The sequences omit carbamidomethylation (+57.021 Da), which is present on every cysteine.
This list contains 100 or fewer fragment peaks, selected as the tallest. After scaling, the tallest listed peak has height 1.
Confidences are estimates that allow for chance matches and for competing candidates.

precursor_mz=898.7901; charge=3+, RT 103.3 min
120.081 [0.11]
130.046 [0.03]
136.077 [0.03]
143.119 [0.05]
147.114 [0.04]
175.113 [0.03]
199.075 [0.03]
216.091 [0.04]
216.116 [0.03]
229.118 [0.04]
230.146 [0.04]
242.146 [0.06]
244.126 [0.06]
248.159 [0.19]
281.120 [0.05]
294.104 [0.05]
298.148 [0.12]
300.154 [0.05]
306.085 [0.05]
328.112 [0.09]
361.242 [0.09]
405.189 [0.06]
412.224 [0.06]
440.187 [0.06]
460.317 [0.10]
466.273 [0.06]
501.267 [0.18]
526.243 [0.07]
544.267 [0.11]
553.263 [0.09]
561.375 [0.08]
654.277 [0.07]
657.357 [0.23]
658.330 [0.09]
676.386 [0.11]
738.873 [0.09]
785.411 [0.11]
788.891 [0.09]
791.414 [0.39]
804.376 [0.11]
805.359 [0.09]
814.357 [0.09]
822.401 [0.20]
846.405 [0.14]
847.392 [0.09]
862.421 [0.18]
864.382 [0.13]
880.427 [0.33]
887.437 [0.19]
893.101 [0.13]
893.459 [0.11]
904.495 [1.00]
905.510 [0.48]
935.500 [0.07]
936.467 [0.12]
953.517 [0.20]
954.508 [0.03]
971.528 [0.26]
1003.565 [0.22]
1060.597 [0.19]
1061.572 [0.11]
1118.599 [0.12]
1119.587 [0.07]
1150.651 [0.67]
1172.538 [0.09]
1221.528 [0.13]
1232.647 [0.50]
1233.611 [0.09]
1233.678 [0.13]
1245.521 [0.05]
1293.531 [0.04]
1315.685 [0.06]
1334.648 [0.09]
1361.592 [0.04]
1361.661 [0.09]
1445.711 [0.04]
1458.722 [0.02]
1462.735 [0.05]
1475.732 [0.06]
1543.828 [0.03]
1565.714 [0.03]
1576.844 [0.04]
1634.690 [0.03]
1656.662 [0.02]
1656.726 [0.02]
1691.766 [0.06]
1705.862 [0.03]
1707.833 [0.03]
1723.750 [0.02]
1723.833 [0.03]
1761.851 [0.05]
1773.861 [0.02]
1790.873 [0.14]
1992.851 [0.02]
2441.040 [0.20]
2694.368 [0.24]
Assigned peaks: 147.114 = y_1, 248.159 = y_2, 361.242 = y_3, 460.317 = y_4, 676.386 = y_6, 791.414 = y_7, 904.495 = y_8, 1003.565 = y_9, 1060.597 = y_10, 1232.647 = y_12, 1361.661 = y_13, 1475.732 = y_14, 788.891 = y_15^2, 1723.833 = y_16, 862.421 = y_16^2, 242.146 = b_3, 785.411 = b_9, 971.528 = b_11, 1118.599 = b_12, 1462.735 = b_15, 1691.766 = b_18, 1790.873 = b_19, 230.146 = y_2-H2O, 1458.722 = y_14-NH3, 553.263 = b_7-H2O, 953.517 = b_11-H2O, 1315.685 = b_14-H2O, 1445.711 = b_15-NH3, 1773.861 = b_19-NH3, 143.119 = a_2, 893.101 = precursor-NH3^3, 229.118 = int ID, 120.081 = Imm-F
Matches:
1) GLANGTGTLSVFTNEN(+0.98)GGVIDDTVITK [tentative]
Measured neutral mass: 2693.348 Da

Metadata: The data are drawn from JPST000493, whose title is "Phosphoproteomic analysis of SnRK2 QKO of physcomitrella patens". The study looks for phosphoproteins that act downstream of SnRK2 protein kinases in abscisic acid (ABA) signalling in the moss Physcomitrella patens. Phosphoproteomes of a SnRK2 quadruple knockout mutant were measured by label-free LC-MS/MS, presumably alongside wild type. Experimental condition: organism: Physcomitrella patens. Cleavage enzyme: trypsin. Instrument | TripleTOF 5600.